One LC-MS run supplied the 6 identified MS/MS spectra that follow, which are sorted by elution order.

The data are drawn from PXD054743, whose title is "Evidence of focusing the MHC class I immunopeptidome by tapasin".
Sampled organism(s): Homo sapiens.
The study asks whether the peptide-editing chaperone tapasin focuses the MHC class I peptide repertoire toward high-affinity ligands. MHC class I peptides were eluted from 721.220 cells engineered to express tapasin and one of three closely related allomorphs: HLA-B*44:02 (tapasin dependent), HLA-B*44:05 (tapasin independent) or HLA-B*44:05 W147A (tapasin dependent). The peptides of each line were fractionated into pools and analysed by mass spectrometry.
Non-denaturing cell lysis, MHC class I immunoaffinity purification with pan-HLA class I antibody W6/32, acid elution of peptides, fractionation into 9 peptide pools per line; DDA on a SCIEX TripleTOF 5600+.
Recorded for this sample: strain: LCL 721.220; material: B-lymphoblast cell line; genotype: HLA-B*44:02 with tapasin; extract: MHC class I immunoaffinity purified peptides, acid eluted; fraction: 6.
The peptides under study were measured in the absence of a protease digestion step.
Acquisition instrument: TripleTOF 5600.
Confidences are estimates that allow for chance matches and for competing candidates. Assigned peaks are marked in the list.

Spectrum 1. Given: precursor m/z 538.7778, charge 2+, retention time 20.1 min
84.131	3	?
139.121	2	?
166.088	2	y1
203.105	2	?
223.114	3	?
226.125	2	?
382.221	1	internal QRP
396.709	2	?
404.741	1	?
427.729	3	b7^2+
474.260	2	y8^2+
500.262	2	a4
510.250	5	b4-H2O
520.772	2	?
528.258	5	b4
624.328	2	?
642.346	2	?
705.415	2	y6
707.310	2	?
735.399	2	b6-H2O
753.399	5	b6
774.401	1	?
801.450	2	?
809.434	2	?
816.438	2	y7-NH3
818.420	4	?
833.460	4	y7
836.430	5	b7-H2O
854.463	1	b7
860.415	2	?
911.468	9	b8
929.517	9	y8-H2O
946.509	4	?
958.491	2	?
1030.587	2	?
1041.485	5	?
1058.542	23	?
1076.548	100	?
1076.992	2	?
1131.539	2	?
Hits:
  ENQRPKTGF [very strong]
Calculated mass: 1075.5411 Da | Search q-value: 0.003 | Residues the ladder does not order: P5-K6

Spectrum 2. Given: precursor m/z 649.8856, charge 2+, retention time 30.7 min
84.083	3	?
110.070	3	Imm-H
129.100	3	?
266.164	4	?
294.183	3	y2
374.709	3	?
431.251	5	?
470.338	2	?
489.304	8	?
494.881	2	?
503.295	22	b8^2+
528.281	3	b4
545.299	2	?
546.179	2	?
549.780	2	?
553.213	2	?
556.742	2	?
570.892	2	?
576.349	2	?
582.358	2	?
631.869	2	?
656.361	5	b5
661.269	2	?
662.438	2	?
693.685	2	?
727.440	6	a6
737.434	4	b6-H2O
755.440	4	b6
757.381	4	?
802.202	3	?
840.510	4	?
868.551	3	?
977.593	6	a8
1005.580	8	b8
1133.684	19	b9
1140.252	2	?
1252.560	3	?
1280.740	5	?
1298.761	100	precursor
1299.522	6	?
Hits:
  RELEKVLHKF [very strong]
Calculated mass: 1297.7507 Da | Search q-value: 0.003 | Residues the ladder does not order: R1-E4, L7-H8

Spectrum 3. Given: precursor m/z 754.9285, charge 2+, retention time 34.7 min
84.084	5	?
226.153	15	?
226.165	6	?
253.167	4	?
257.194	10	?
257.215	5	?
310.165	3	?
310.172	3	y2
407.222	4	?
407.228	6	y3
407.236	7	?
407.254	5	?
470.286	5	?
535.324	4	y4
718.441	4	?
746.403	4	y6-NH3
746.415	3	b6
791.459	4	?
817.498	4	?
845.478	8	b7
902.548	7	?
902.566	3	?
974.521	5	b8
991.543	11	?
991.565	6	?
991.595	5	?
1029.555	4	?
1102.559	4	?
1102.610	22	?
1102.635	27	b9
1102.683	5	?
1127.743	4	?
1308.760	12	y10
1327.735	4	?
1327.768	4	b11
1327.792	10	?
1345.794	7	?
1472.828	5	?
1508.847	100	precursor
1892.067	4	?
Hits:
  AEIRYLVEKPKY [very strong]
Calculated mass: 1507.8399 Da | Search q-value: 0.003 | Residues the ladder does not order: A1-E2, I3-L6

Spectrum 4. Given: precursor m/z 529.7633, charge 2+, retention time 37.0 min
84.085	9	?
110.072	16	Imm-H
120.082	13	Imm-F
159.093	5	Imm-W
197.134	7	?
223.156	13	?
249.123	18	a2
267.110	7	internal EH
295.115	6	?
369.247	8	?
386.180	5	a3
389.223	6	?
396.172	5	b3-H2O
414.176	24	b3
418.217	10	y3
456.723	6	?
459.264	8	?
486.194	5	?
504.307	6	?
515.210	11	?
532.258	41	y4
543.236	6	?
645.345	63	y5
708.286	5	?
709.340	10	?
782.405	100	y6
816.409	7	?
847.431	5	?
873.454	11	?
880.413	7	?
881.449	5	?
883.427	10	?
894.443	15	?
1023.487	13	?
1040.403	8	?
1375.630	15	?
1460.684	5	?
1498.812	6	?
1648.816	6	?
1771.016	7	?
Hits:
  FEHINGRW [very strong]
Calculated mass: 1057.5094 Da | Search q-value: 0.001 | Residues the ladder does not order: F1-E2, G6-W8

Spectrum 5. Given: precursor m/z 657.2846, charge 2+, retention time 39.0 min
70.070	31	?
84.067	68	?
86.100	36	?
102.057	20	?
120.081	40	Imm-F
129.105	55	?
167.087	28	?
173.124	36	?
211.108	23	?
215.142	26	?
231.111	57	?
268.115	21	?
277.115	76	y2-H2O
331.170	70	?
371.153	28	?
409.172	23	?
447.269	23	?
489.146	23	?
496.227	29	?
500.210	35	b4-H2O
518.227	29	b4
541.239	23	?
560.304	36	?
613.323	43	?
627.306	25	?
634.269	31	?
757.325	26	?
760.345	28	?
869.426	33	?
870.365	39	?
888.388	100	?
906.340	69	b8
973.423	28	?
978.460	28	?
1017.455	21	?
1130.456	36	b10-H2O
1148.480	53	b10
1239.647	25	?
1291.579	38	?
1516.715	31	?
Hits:
  MEKEDGESLEF [strong]
Calculated mass: 1312.5493 Da | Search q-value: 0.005 | Residues the ladder does not order: M1-E4, D5-S8, L9-E10

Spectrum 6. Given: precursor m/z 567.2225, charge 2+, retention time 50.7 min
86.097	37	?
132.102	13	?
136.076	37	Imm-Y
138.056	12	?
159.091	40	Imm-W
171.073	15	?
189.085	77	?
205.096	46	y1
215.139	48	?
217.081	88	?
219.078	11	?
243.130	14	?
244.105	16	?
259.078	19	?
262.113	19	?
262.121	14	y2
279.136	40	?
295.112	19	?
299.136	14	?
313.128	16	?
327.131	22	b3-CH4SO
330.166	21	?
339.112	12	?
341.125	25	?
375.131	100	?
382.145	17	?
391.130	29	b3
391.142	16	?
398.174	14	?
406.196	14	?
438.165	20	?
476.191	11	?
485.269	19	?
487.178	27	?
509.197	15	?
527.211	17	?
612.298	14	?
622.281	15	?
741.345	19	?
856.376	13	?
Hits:
  NEM[Oxidation]FGYNGW [strong]
Calculated mass: 1132.4284 Da | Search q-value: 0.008 | Residues the ladder does not order: N1-M3, F4-N7